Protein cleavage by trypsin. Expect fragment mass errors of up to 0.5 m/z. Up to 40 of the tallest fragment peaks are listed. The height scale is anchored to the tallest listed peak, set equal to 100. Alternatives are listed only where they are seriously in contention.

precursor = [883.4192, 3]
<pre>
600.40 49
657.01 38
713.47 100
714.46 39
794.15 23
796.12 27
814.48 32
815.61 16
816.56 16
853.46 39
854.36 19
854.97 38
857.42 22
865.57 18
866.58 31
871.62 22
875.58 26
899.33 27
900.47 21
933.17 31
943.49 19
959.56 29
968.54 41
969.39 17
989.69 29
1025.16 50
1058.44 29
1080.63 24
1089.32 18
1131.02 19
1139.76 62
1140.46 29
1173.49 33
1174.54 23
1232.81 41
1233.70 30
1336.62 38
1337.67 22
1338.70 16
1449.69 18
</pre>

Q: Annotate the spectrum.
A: 600.40 b11^2+ or b6, 657.01 b12^2+, 713.47 y6, 714.46 y6 M+1, 794.15 y13^2+, 796.12 b14^2+, 814.48 y7, 815.61 y7 M+1, 853.46 b15^2+, 875.58 y14^2+, 899.33 b9, 933.17 y15^2+, 943.49 y8, 959.56 b17-H2O^2+, 968.54 b17^2+, 989.69 y16^2+, 1025.16 y17^2+, 1058.44 y9, 1089.32 y18^2+, 1139.76 y19^2+, 1173.49 y10, 1174.54 y10 M+1, 1232.81 y21^2+, 1336.62 y11, 1337.67 y11 M+1, 1449.69 y12

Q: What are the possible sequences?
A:
1. SPGETQALDYHLYDDETPLSQLR (confidence 99%)

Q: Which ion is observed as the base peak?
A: Ion y6 is the peak at m/z 713.47: the last 6 residues (PLSQLR), charge 1+.

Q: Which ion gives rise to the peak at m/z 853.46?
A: That peak, m/z 853.46, is b15^2+: the first 15 residues (SPGETQALDYHLYDD), charge 2+.

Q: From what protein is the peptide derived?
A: Uncharacterized protein (A0A8W8K383), residues 71 to 93; it is shared, with other genes numbering 2.

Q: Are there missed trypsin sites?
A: No missed cleavages.